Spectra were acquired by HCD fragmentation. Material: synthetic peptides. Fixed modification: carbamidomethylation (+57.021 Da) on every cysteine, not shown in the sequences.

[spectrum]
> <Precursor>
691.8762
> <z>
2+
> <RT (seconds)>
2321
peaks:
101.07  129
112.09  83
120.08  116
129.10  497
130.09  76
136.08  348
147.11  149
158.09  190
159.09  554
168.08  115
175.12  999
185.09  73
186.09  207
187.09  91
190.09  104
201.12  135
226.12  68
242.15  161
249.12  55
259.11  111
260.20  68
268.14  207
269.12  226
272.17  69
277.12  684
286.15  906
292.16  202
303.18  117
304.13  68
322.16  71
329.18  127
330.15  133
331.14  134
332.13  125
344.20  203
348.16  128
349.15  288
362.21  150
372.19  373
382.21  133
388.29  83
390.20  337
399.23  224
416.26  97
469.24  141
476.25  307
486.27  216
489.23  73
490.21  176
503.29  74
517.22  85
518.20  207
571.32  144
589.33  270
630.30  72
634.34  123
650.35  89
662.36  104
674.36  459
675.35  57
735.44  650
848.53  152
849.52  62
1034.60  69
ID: QGYWLPSYKLK [0.99]
Calculated monoisotopic mass: 1381.7394 Da
Explained intensity: 39%
Bond coverage: 7 of 10
Ions assigned: 735.44 y6; 159.09 imm W; 129.10 y1-H2O; 136.08 imm Y; 476.25 int. PSYK; 349.15 b3; 589.33 int. PSYKL; 518.20 b4-NH3; 186.09 b2; 158.09 a2; 848.53 y7; 147.11 y1; 331.14 b3-H2O; 330.15 int. PSY-H2O; 101.07 a1; 348.16 int. PSY; 332.13 b3-NH3; 168.08 b2-H2O; 517.22 b4-H2O; 388.29 y3; 130.09 y1-NH3; 630.30 b5-H2O; 1034.60 y8; 260.20 y2